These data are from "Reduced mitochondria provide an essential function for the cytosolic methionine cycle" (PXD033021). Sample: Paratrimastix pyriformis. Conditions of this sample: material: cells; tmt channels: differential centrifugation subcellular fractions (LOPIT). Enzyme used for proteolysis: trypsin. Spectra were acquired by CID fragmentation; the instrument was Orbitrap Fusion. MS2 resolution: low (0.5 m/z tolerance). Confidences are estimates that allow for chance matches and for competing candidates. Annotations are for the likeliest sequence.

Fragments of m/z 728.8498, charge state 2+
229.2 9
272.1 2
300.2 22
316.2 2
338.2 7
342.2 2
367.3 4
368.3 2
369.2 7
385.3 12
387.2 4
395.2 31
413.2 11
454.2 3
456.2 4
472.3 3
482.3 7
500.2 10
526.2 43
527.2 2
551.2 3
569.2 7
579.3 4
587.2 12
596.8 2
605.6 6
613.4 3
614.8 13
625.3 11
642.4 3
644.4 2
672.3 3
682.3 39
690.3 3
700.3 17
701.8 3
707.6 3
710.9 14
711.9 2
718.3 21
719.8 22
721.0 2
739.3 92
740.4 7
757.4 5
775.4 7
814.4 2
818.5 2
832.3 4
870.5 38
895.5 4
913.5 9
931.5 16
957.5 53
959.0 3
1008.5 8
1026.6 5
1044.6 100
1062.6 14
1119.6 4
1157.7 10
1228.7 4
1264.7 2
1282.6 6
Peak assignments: 338.2 is y2+, 395.2 is y3+, 526.2 is y4+, 625.3 is y5+, 682.3 is y6+, 739.3 is y7+, 870.5 is y8+, 957.5 is y9+, 1044.6 is y10+, 1157.7 is y11+, 579.3 is y11++, 1228.7 is y12+, 614.8 is y12++, 672.3 is y13++, 229.2 is b2+, 300.2 is b3+, 413.2 is b4+, 500.2 is b5+, 587.2 is b6+, 718.3 is b7+, 775.4 is b8+, 832.3 is b9+, 931.5 is b10+, 1062.6 is b11+, 1119.6 is b12+, 1282.6 is b13+, 1026.6 is y10-H2O+, 482.3 is b5-H2O+, 569.2 is b6-H2O+, 700.3 is b7-H2O+, 757.4 is b8-H2O+, 814.4 is b9-H2O+, 913.5 is b10-H2O+, 1264.7 is b13-H2O+, 272.1 is a3+, 385.3 is a4+, 472.3 is a5+, 690.3 is a7+, 719.8 is p-H2O++, 527.2 is y4+ 13C, 740.4 is y7+ 13C
Candidate sequences:
#1 LDALSSMGGVMGYR (confident)
Monoisotopic mass: 1455.6850 Da; Share of listed intensity explained: 88%; Bond coverage: 13 of 13; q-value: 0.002; From protein: NAD(P) transhydrogenase, mitochondrial (PAPYR_8461, B0F474); Protein positions: 668-681; Neutral mass: 1455.685 Da; Order not shown by the fragments: none